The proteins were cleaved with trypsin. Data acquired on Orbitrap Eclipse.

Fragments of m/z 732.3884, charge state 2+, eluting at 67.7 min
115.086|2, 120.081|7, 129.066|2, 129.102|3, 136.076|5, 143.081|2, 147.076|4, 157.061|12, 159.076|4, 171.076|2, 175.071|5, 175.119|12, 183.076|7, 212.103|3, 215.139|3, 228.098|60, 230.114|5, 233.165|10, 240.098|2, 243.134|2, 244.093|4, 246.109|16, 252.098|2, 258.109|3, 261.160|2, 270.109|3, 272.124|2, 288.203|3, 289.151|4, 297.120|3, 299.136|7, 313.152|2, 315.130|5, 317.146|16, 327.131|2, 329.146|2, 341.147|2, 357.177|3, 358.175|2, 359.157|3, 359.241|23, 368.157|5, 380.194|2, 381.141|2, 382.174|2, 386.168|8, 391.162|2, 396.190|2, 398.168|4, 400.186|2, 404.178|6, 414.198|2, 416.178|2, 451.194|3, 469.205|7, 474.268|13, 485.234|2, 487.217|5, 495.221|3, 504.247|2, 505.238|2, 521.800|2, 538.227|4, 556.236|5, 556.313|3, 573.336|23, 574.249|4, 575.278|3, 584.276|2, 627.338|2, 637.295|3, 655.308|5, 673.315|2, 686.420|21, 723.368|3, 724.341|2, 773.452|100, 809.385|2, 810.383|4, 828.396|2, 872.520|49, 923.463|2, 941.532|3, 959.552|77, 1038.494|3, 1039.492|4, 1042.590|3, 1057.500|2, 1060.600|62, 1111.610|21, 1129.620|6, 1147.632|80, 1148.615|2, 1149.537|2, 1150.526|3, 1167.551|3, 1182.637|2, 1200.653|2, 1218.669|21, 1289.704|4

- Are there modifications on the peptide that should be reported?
  Modifications to report: none.

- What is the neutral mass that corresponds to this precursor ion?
  (m/z − 1.00728) × 2 = 1462.762 Da.

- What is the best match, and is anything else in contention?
  SSAASTSVSIVDAIR [firm, 99%]

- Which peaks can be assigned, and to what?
  * 115.086 = int. AA-CO
* 143.081 = int. AA
* 147.076 = a2
* 157.061 = b2-H2O
* 159.076 = int. SA
* 175.071 = b2
* 175.119 = y1
* 212.103 = int. SAA-H2O
* 228.098 = b3-H2O
* 230.114 = int. SAA
* 246.109 = b3
* 288.203 = y2
* 289.151 = a4
* 299.136 = b4-H2O
* 317.146 = b4
* 359.241 = y3
* 386.168 = b5-H2O
* 404.178 = b5
* 474.268 = y4
* 487.217 = b6-H2O
* 521.800 = y10-H2O^2
* 556.313 = y5-NH3
* 573.336 = y5
* 574.249 = b7-H2O
* 673.315 = b8-H2O
* 686.420 = y6
* 773.452 = y7
* 872.520 = y8
* 959.552 = y9
* 1042.590 = y10-H2O
* 1060.600 = y10
* 1129.620 = y11-H2O
* 1147.632 = y11
* 1200.653 = y12-H2O
* 1218.669 = y12
* 1289.704 = y13

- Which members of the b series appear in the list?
  b2, b3, b4 and b5.

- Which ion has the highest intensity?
  Assignment for m/z 773.452: y7, i.e. the last 7 residues (SIVDAIR), charge 1+.

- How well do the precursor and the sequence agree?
  The theoretical value, m/z 732.3886, yields a relative error of -0.3 ppm.